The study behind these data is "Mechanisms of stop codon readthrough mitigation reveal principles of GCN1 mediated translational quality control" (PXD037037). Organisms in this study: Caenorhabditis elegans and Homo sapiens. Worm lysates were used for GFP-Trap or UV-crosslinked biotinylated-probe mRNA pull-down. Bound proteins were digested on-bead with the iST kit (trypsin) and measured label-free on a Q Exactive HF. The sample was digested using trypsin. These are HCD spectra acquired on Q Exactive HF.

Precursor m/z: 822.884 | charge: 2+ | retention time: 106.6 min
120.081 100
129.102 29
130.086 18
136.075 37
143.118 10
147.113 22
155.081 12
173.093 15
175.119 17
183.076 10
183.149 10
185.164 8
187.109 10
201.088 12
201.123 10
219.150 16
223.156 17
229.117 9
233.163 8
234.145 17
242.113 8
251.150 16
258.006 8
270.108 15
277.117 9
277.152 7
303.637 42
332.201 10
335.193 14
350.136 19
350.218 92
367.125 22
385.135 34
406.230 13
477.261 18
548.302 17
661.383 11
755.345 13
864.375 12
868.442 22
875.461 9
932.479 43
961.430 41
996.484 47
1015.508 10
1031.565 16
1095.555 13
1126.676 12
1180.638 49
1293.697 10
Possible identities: {"EASDFVGMM[Oxidation]LAAATSK": 0.50, "EASDFVGM[Oxidation]MLAAATSK": 0.45}
Annotation for the first candidate:
| m/z | ion |
|---|---|
| 147.11 | y1 |
| 234.15 | y2 |
| 335.19 | y3 |
| 406.23 | y4 |
| 477.26 | y5 |
| 548.30 | y6 |
| 661.38 | y7 |
| 996.48 | y10 |
| 1095.56 | y11 |
| 201.09 | b2 |
| 129.10 | y1-H2O |
| 130.09 | y1-NH3 |
| 875.46 | y9-CH4SO |
| 932.48 | y10-CH4SO |
| 183.08 | b2-H2O |
| 270.11 | b3-H2O |
| 385.14 | b4-H2O |
| 173.09 | a2 |
| 350.14 | int SDF |
| 120.08 | immonium F |